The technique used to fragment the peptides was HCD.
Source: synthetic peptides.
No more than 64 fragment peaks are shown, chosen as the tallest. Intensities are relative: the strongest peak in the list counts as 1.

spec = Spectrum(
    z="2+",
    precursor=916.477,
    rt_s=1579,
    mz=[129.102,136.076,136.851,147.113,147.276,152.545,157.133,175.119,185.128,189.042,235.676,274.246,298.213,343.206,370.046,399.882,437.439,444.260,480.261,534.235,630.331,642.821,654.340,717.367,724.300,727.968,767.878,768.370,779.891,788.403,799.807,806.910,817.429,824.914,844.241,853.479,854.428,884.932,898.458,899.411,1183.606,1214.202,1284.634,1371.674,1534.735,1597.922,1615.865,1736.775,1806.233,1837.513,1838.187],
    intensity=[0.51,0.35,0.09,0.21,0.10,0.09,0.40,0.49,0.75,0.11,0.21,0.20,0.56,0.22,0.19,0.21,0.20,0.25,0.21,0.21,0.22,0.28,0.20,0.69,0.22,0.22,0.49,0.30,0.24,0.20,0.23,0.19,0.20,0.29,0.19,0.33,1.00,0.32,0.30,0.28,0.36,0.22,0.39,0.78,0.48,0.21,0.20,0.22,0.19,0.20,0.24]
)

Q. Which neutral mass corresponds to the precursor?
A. The m/z less the proton mass (1.00728), all multiplied by 2, is 1830.939 Da.

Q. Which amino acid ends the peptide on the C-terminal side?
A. Arginine, R.

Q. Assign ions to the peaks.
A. 136.076 Imm-Y, 157.133 a_2, 175.119 y_1, 185.128 b_2, 298.213 b_3, 343.206 y_3, 444.260 y_4, 630.331 y_5, 642.821 y_11²⁺, 717.367 y_6, 767.878 y_13²⁺, 854.428 y_7, 1183.606 y_10, 1284.634 y_11, 1371.674 y_12, 1534.735 y_13

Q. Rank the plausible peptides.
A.
1. ALIYSTSNKHSWTPAR 99%

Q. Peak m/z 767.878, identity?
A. That's y_13²⁺ at m/z 767.878, in other words the last 13 residues (YSTSNKHSWTPAR), charge 2+.

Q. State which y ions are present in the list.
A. y1, y3, y4, y5, y6, y7, y10, y11, y12 and y13.

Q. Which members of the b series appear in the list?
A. b2 and b3.